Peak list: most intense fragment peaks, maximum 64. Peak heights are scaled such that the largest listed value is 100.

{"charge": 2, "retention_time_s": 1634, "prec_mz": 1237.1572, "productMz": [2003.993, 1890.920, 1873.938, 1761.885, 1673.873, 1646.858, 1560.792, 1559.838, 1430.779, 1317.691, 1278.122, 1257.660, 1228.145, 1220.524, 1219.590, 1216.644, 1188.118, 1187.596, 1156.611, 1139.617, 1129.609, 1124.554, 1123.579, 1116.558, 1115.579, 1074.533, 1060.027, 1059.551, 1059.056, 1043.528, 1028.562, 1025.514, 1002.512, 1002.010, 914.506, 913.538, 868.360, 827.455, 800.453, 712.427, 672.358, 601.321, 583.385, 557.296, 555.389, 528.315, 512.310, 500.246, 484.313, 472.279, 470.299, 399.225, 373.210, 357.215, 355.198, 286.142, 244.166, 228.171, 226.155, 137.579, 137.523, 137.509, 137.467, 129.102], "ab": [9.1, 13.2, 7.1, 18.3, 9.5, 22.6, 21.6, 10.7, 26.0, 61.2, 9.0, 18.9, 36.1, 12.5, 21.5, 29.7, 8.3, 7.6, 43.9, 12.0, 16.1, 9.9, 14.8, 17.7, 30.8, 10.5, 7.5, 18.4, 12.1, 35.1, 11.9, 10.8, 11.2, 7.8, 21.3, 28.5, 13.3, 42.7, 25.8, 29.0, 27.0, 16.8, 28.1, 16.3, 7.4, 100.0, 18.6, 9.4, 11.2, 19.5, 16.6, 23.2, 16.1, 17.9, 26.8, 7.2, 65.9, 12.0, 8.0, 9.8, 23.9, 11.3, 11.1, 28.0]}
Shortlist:
1. VKELLEDSEITSTDIKAEVEPK | confident, 99%
Mods: none
Elemental formula: C107H181N25O41
Precursor error: +6.1 ppm
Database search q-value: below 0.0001
Protein match: F420-non-reducing hydrogenase subunit alpha (vhuA, Q6LWL5)
Residues: 341-362
Taxon: Methanococcus maripaludis
Peak assignments: 244.166 = y2 +PK, 373.210 = y3 +E, 472.279 = y4 +V, 601.321 = y5 +E, 672.358 = y6 +A, 800.453 = y7 +K, 913.538 = y8 +I, 1028.562 = y9 +D, 1129.609 = y10 +T, 1216.644 = y11 +S, 1317.691 = y12 +T, 1430.779 = y13 +I, 1559.838 = y14 +E, 1646.858 = y15 +S, 1761.885 = y16 +D, 1890.920 = y17 +E, 2003.993 = y18 +L, 1002.512 = y18^2, 1059.056 = y19^2 +L, 1123.579 = y20^2 +E, 228.171 = b2 +VK, 357.215 = b3 +E, 470.299 = b4 +L, 583.385 = b5 +L, 712.427 = b6 +E, 827.455 = b7 +D, 1043.528 = b9 +SE, 1156.611 = b10 +I, 1257.660 = b11 +T, 1673.873 = b15, 1115.579 = b20^2, 129.102 = y1-H2O, 226.155 = y2-H2O, 355.198 = y3-H2O, 1025.514 = b9-H2O, 555.389 = a5, 1228.145 = precursor-H2O^2, 484.313 = internal-KELL, 1059.551 = y19^2+i

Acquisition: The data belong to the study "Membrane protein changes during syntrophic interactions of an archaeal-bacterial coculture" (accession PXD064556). The study covers Nitratidesulfovibrio vulgaris str. Hildenborough and Methanococcus maripaludis S2. Sample conditions: treatment: monoculture; material: whole cells; medium: CCMA medium, anaerobic, 37 °C; time: stationary phase. Cleavage enzyme: trypsin. Instrument and fragmentation method: Orbitrap Exploris 480, HCD.